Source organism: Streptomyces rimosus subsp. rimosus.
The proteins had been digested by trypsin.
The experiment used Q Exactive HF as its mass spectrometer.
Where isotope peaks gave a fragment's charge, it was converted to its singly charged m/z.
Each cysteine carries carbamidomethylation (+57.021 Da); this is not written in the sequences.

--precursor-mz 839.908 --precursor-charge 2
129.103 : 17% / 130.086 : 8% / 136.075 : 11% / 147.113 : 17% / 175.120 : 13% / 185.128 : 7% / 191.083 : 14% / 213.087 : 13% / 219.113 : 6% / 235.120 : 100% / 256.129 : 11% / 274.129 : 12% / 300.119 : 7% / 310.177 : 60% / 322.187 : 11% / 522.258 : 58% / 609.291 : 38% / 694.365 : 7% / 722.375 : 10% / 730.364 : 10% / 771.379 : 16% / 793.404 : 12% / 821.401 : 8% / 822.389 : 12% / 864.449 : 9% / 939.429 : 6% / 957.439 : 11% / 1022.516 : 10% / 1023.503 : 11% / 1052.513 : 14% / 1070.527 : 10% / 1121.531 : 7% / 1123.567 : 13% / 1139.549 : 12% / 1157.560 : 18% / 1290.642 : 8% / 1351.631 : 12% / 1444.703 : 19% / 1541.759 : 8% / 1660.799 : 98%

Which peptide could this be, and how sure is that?
HPGTYTSAAALSPDYK
Confidence in the match: confident, 99%

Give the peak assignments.
129.103 y1-H2O, 130.086 y1-NH3, 136.075 Y immonium, 147.113 y1, 185.128 int(AL), 213.087 int(PD), 235.120 b2, 256.129 int(PGT), 274.129 b3-H2O, 300.119 int(SPD), 310.177 y2, 522.258 y4, 609.291 y5, 722.375 y6, 771.379 y15++, 793.404 y7, 864.449 y8, 939.429 b10-H2O, 957.439 b10, 1022.516 y10, 1052.513 b11-H2O, 1070.527 b11, 1123.567 y11, 1139.549 b12-H2O, 1157.560 b12, 1351.631 b14-H2O, 1444.703 y14, 1541.759 y15

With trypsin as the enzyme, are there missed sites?
None present.

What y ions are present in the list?
y1, y2, y4, y5, y6, y7, y8, y10, y11, y14 and y15.

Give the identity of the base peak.
At m/z 235.120: b2, corresponding to the first 2 residues (HP), charge 1+.

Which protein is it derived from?
Esterase (SRIMR7_14750, A0ABY3Z4L6), residues 270 to 285.